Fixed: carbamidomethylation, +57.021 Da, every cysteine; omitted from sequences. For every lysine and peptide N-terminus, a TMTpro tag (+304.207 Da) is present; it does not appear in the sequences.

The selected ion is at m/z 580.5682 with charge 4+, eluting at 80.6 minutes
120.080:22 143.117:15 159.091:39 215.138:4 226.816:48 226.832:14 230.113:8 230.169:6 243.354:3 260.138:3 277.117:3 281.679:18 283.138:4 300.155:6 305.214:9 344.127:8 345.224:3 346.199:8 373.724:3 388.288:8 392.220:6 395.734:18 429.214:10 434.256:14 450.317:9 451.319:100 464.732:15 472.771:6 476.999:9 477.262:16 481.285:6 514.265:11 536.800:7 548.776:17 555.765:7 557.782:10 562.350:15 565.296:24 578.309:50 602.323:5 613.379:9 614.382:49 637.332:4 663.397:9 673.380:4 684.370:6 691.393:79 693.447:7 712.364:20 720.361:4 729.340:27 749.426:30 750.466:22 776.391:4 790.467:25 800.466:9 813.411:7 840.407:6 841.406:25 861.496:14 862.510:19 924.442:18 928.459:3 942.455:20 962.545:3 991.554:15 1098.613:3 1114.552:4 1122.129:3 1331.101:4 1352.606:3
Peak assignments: {"451.319": "y1", "691.393": "b4", "578.309": "b3", "790.467": "b5", "750.466": "y4", "120.080": "immonium F", "281.679": "y2-H2O++", "477.262": "b2", "562.350": "y2-H2O", "861.496": "b6", "305.214": "whole tag", "663.397": "a4", "693.447": "y3", "300.155": "int GLE", "673.380": "b4-H2O", "962.545": "b7", "1098.613": "y7"}
Possible sequences: {"GDTLVATQMSNFGLEK": "near certain"}
PTMs: only the fixed ones
Molecular formula: C89[13C]14H169N21[15N]4O32S
Calculated mass: 2318.2437 Da
Share of listed intensity explained: 39%
Protein: Phosphoglucosamine mutase (glmM, Q6MLS4)
Residues: 288-303
Taxon: Bdellovibrio bacteriovorus

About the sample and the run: The sample comes from Bdellovibrio bacteriovorus HD100. Sample conditions: strain: HD100 and K-12 MG1655; material: cell pellet; genotype: wild type; medium: Ca/HEPES buffer. Enzyme used for proteolysis: trypsin. Spectra were acquired on Orbitrap Fusion Lumos.